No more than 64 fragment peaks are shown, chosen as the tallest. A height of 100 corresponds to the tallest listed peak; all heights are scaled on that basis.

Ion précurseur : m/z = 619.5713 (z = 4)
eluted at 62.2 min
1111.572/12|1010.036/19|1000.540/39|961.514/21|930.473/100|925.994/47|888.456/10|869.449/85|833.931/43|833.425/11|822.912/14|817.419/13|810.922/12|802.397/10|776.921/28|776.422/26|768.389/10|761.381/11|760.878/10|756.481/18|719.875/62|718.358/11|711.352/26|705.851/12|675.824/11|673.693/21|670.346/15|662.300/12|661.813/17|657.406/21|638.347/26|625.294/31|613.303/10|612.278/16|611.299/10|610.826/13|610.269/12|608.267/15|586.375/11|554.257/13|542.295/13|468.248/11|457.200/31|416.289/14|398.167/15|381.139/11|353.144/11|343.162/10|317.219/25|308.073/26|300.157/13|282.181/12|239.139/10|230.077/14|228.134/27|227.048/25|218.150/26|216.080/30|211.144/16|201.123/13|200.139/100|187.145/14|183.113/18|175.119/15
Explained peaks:
| m/z | ion |
|---|---|
| 218.150 | y2 |
| 317.219 | y3 |
| 416.289 | y4 |
| 638.347 | y11²⁺ |
| 719.875 | y12²⁺ |
| 776.422 | y13²⁺ |
| 833.931 | y14²⁺ |
| 869.449 | y15²⁺ |
| 925.994 | y16²⁺ |
| 961.514 | y17²⁺ |
| 1010.036 | y18²⁺ |
| 673.693 | y18³⁺ |
| 228.134 | b2 |
| 343.162 | b3 |
| 457.200 | b4 |
| 554.257 | b5 |
| 625.294 | b6 |
| 201.123 | y2-NH3 |
| 608.267 | b6-NH3 |
| 200.139 | a2 |
| 230.077 | int(DN) |
| 282.181 | int(PAI) |
| 300.157 | int(IAD) |
| 398.167 | int(DNPA) |
| 468.248 | int(PAIAD) |
| 776.921 | y13²⁺ 13C |
Possible peptides:
- NIDNPAIADIYTEHAH(+57.02)QVVVAK - outside chance, 25%
- NIDNPAIADIYTEH(+57.02)AHQVVVAK - outside chance, 25%
- NIDNPAIADIYTE(+57.02)HAHQVVVAK - outside chance, 25%
These differ only in where the modification sits.
Precursor neutral mass: 2474.256 Da

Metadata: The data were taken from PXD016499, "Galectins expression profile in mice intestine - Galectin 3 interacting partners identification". Sample: Mus musculus. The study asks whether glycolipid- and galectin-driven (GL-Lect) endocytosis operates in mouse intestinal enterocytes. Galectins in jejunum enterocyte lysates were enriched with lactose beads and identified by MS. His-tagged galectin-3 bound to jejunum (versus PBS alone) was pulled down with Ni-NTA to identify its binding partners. Sample conditions: strain: C57BL/6; material: jejunum enterocytes. Digest: trypsin. Fragmented by HCD.